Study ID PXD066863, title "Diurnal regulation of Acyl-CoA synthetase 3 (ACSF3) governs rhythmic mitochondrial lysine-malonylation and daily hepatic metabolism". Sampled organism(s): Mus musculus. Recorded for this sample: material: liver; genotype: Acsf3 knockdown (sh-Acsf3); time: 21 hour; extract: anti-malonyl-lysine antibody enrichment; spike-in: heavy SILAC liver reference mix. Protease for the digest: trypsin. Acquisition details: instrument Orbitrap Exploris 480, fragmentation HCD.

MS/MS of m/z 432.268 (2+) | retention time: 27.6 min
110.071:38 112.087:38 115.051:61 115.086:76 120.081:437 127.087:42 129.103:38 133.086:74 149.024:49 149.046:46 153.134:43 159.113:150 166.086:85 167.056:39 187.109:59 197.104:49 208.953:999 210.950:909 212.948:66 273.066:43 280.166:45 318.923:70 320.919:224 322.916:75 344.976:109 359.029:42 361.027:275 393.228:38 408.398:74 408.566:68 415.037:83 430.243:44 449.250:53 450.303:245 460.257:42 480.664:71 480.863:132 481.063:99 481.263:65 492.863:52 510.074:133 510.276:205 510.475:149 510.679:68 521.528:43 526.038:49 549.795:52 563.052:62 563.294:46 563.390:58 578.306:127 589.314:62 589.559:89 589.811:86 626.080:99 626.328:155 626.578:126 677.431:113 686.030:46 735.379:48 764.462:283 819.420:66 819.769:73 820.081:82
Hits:
#1 VSNLPTVK[+6.0201] (75%)
Neutral mass: 862.521 Da
Annotated peaks:
110.071 38 unknown
112.087 38 unknown
115.051 61 unknown
115.086 76 unknown
120.081 437 unknown
127.087 42 unknown
129.103 38 unknown
133.086 74 unknown
149.024 49 unknown
149.046 46 unknown
153.134 43 y1
159.113 150 a2
166.086 85 unknown
167.056 39 unknown
187.109 59 b2
197.104 49 unknown
208.953 999 unknown
210.950 909 unknown
212.948 66 unknown
273.066 43 unknown
280.166 45 unknown
318.923 70 unknown
320.919 224 unknown
322.916 75 unknown
344.976 109 unknown
359.029 42 unknown
361.027 275 unknown
393.228 38 unknown
408.398 74 unknown
408.566 68 unknown
415.037 83 unknown
430.243 44 unknown
449.250 53 unknown
450.303 245 y4
460.257 42 unknown
480.664 71 unknown
480.863 132 unknown
481.063 99 unknown
481.263 65 unknown
492.863 52 unknown
510.074 133 unknown
510.276 205 unknown
510.475 149 unknown
510.679 68 unknown
521.528 43 unknown
526.038 49 unknown
549.795 52 unknown
563.052 62 unknown
563.294 46 unknown
563.390 58 y5
578.306 127 unknown
589.314 62 unknown
589.559 89 unknown
589.811 86 unknown
626.080 99 unknown
626.328 155 unknown
626.578 126 unknown
677.431 113 y6
686.030 46 unknown
735.379 48 unknown
764.462 283 y7
819.420 66 unknown
819.769 73 unknown
820.081 82 unknown